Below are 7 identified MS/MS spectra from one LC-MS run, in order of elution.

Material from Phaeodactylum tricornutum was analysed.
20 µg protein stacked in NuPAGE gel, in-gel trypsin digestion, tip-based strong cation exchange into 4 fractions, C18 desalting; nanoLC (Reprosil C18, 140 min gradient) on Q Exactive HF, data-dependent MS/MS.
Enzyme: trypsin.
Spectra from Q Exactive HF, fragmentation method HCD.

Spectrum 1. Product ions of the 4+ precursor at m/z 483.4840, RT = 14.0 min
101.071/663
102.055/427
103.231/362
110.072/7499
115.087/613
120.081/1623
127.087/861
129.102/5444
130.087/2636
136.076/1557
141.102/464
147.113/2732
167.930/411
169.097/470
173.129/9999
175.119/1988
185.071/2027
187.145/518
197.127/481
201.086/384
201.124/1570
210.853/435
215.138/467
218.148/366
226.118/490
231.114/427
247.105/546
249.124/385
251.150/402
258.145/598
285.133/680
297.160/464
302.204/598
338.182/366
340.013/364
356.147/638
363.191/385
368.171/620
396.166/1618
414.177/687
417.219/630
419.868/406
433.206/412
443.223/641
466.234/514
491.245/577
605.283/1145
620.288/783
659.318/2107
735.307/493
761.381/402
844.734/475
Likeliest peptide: SLEFHPDKNKDEGASEK
Reliability: 90%
Matched peaks:
mz,ion
147.113,y1
363.191,y3
491.245,y5
620.288,y6
659.318,y12²⁺
201.124,b2
129.102,y1-H2O
130.087,y1-NH3
258.145,y2-H2O
173.129,a2
285.133,internal FH
396.166,internal EFH-H2O
414.177,internal EFH
102.055,imm. E
110.072,imm. H
120.081,imm. F

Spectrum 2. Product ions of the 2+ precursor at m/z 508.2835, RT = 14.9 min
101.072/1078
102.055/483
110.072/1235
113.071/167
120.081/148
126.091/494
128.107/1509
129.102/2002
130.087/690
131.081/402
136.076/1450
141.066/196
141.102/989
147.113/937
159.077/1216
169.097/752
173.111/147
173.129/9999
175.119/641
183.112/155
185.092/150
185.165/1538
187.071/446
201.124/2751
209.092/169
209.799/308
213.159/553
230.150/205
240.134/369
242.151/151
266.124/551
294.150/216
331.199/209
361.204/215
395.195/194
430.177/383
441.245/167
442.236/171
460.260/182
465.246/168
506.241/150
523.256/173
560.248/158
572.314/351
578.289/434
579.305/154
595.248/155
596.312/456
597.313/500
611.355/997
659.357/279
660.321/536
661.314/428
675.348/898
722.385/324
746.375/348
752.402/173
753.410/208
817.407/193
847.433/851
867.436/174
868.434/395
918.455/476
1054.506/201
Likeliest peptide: VLQPGM[Oxidation]QVK
Reliability: 90%
Matched peaks:
mz,ion
147.113,y1
578.289,y5
675.348,y6
213.159,b2
129.102,y1-H2O
130.087,y1-NH3
611.355,y6-CH4SO
185.165,a2
101.072,imm. Q

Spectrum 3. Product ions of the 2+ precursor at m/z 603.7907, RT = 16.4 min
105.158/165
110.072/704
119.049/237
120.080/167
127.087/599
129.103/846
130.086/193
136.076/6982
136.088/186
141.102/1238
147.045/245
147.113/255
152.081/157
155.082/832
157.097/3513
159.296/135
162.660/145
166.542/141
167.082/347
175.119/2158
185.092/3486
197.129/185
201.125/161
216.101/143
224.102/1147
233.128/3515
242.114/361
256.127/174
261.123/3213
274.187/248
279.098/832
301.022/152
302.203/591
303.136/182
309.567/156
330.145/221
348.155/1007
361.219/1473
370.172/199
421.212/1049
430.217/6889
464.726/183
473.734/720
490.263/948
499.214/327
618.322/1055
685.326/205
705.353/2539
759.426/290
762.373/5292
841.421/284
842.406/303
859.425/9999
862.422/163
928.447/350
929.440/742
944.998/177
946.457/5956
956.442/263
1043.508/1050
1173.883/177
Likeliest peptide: YPSPGSQESVR
Reliability: 99%
Matched peaks:
mz,ion
175.119,y1
274.187,y2
361.219,y3
490.263,y4
618.322,y5
705.353,y6
762.373,y7
859.425,y8
430.217,y8²⁺
946.457,y9
473.734,y9²⁺
1043.508,y10
261.123,b2
348.155,b3
841.421,y8-H2O
842.406,y8-NH3
421.212,y8-H2O²⁺
928.447,y9-H2O
929.440,y9-NH3
464.726,y9-H2O²⁺
330.145,b3-H2O
233.128,a2
127.087,internal PG-CO
155.082,internal PG
157.097,internal PS-CO
167.082,internal PS-H2O
185.092,internal PS
224.102,internal SPG-H2O
242.114,internal SPG
370.172,internal PGSQ
499.214,internal PGSQE
136.076,imm. Y

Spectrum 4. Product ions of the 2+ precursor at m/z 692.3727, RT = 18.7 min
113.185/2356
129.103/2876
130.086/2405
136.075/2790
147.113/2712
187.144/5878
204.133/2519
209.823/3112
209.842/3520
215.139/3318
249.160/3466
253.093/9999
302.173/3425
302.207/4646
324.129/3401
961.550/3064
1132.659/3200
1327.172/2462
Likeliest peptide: DHAVVVAEYRPK
Reliability: 90%
Matched peaks:
mz,ion
147.113,y1
961.550,y8
253.093,b2
324.129,b3
129.103,y1-H2O
130.086,y1-NH3
136.075,imm. Y

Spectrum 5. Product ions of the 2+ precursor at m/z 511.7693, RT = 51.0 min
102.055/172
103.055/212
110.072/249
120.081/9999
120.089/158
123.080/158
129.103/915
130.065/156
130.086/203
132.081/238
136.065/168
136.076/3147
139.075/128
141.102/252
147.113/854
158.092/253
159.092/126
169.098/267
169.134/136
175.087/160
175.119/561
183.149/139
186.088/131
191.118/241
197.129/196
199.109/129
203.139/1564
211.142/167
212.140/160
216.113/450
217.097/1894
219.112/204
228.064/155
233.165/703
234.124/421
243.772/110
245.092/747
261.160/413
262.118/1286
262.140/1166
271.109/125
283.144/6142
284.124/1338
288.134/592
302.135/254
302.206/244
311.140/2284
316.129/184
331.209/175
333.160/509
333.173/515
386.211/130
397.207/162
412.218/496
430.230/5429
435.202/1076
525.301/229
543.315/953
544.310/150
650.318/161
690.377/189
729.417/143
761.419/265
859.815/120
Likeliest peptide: FNAFLPADK
Reliability: 99%
Matched peaks:
mz,ion
147.113,y1
262.140,y2
333.173,y3
430.230,y4
543.315,y5
690.377,y6
761.419,y7
262.118,b2
333.160,b3
129.103,y1-H2O
130.086,y1-NH3
412.218,y4-H2O
525.301,y5-H2O
245.092,b2-NH3
316.129,b3-NH3
234.124,a2
141.102,internal PA-CO
158.092,internal NA-CO
169.098,internal PA
183.149,internal LP-CO
186.088,internal NA
191.118,internal AF-CO
211.142,internal LP
219.112,internal AF
233.165,internal FL-CO
261.160,internal FL
284.124,internal PAD
397.207,internal LPAD
120.081,imm. F

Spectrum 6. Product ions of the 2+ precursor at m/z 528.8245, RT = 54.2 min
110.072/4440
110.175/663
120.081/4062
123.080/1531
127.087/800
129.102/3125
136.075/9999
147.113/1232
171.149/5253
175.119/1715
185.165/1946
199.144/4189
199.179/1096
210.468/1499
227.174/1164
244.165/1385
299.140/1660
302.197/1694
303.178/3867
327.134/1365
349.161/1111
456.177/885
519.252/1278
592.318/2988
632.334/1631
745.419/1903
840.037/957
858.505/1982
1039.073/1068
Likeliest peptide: VVLLLTDQR
Reliability: 99%
Matched peaks:
mz,ion
175.119,y1
303.178,y2
519.252,y4
632.334,y5
745.419,y6
858.505,y7
199.144,b2
171.149,a2

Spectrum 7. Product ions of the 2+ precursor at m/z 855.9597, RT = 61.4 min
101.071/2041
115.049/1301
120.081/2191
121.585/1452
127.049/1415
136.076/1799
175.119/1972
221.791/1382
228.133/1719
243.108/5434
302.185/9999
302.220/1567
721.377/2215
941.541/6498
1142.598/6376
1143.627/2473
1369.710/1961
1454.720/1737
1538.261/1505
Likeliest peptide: GGQVNLNSPVQEIVTR
Reliability: 90%
Matched peaks:
mz,ion
175.119,y1
941.541,y8
1142.598,y10
115.049,b2
243.108,b3
101.071,imm. Q